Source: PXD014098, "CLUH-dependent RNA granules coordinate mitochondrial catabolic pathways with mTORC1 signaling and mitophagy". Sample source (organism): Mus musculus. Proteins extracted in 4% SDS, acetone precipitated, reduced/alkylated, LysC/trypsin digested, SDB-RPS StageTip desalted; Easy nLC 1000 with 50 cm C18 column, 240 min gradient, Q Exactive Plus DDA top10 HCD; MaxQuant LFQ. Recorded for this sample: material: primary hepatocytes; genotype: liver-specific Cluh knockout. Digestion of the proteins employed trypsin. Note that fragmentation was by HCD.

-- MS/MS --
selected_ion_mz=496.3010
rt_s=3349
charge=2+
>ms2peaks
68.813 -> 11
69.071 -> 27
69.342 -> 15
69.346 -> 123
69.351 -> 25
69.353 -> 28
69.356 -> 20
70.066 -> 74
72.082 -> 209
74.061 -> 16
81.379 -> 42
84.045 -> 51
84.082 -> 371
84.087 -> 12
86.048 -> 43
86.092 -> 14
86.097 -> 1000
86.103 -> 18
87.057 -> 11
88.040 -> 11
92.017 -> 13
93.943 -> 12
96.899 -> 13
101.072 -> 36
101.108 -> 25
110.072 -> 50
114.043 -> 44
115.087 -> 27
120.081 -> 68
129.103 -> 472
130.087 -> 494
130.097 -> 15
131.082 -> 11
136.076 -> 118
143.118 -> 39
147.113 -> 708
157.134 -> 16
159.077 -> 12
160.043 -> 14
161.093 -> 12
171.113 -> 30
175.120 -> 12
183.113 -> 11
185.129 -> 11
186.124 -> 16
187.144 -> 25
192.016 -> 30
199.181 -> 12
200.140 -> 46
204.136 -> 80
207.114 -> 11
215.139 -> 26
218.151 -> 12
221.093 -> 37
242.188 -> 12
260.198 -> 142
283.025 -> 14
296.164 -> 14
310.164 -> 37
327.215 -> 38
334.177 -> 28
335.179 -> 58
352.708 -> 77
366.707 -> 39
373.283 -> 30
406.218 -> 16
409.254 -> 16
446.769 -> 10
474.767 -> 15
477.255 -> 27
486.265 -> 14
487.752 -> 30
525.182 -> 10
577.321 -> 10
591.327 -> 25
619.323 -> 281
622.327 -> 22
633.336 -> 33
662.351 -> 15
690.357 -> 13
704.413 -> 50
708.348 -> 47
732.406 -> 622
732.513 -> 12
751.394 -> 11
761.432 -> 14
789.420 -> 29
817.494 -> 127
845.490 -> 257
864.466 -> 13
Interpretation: VARYELIK
Certainty: strong
PTMs: none
Formula: C46H78N12O12
Mass error: +1.2 ppm
Matched intensity: 75%
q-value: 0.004
From protein: Long-chain fatty acid transport protein 2 (Slc27a2, O35488)
Protein positions: 391-398
Precursor neutral mass: 990.587 Da
Order not fixed by the main ion series: Y4-E5
Fragment annotation:
mz,ion
86.097,L/I immonium
147.113,y1+
732.406,b6+
130.087,y1-NH3+
129.103,y1-H2O+
84.082,K-NH3 immonium
619.323,b5+
845.490,b7+
72.082,V immonium
260.198,y2+
817.494,a7+
136.076,Y immonium
84.045,E-H2O immonium
704.413,a6+
143.118,a2+
366.707,b6++
327.215,b3+
310.164,b5++
373.283,y3+
171.113,b2+
101.108,K immonium
591.327,a5+
242.188,y2-H2O+
446.769,y7++